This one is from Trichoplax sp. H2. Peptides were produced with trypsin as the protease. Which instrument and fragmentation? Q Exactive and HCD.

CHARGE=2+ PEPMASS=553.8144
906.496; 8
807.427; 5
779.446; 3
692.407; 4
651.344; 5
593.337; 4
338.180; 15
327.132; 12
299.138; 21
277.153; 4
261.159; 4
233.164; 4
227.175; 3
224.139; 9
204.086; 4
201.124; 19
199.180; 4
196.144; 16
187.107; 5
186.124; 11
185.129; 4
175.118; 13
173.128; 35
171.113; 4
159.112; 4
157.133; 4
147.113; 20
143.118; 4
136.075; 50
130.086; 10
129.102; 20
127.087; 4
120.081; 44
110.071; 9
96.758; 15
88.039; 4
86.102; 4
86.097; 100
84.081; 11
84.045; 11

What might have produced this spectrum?
SIVDVTFVAR, confident, 99%

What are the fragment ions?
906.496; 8 [y8]
807.427; 5 [y7]
779.446; 3 [?]
692.407; 4 [y6]
651.344; 5 [?]
593.337; 4 [y5]
338.180; 15 [?]
327.132; 12 [?]
299.138; 21 [?]
277.153; 4 [?]
261.159; 4 [?]
233.164; 4 [?]
227.175; 3 [?]
224.139; 9 [?]
204.086; 4 [?]
201.124; 19 [b2]
199.180; 4 [?]
196.144; 16 [?]
187.107; 5 [?]
186.124; 11 [?]
185.129; 4 [?]
175.118; 13 [y1]
173.128; 35 [a2]
171.113; 4 [int. VA]
159.112; 4 [?]
157.133; 4 [?]
147.113; 20 [?]
143.118; 4 [int. VA-CO]
136.075; 50 [?]
130.086; 10 [?]
129.102; 20 [?]
127.087; 4 [?]
120.081; 44 [F immonium]
110.071; 9 [?]
96.758; 15 [?]
88.039; 4 [D immonium]
86.102; 4 [?]
86.097; 100 [L/I immonium]
84.081; 11 [?]
84.045; 11 [?]

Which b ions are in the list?
b2.

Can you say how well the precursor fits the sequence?
We calculate m/z 553.8139, so the error is +1.0 ppm.

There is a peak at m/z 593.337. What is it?
m/z 593.337, ion y5, the last 5 residues (TFVAR), charge 1+.

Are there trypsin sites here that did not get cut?
Zero missed sites.